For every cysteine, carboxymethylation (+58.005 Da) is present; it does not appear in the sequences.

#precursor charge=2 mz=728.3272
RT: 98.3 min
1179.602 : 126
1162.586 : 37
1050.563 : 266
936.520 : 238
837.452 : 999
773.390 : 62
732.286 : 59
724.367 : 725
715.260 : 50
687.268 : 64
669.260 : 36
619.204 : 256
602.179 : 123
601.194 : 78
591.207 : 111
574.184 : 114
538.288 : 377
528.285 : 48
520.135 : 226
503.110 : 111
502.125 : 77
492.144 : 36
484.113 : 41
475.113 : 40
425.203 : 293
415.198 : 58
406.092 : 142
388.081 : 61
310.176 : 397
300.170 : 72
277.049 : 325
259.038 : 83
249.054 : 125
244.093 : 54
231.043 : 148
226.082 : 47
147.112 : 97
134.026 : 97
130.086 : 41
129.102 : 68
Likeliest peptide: CDENVLWLDYK [0.99]
Chemical formula: C65H94N14O22S
Monoisotopic mass: 1454.6388 Da
Mass error: +0.7 ppm
Bond coverage: 9 of 10
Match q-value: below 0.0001
Marked peaks: y1-H2O at 129.102 | y1-NH3 at 130.086 | a1 at 134.026 | y1 at 147.112 | EN-H2O internal at 226.082 | EN internal at 244.093 | a2 at 249.054 | b2-H2O at 259.038 | b2 at 277.049 | LW internal at 300.170 | y2 at 310.176 | b3-H2O at 388.081 | b3 at 406.092 | WLD internal at 415.198 | y3 at 425.203 | a4 at 492.144 | b4-H2O at 502.125 | b4-NH3 at 503.110 | b4 at 520.135 | LWLD internal at 528.285 | y4 at 538.288 | a5 at 591.207 | b5-H2O at 601.194 | b5-NH3 at 602.179 | b5 at 619.204 | b6-NH3 at 715.260 | y5 at 724.367 | b6 at 732.286 | y6 at 837.452 | y7 at 936.520 | y8 at 1050.563 | y9-NH3 at 1162.586 | y9 at 1179.602

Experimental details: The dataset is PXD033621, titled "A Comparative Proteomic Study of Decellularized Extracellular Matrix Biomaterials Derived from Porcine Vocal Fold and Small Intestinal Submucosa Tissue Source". The sample was obtained from Sus scrofa. Experimental condition: material: vocal fold; treatment: native (not decellularized). Peptides were generated by digestion with trypsin. Analysis was carried out on Orbitrap Fusion.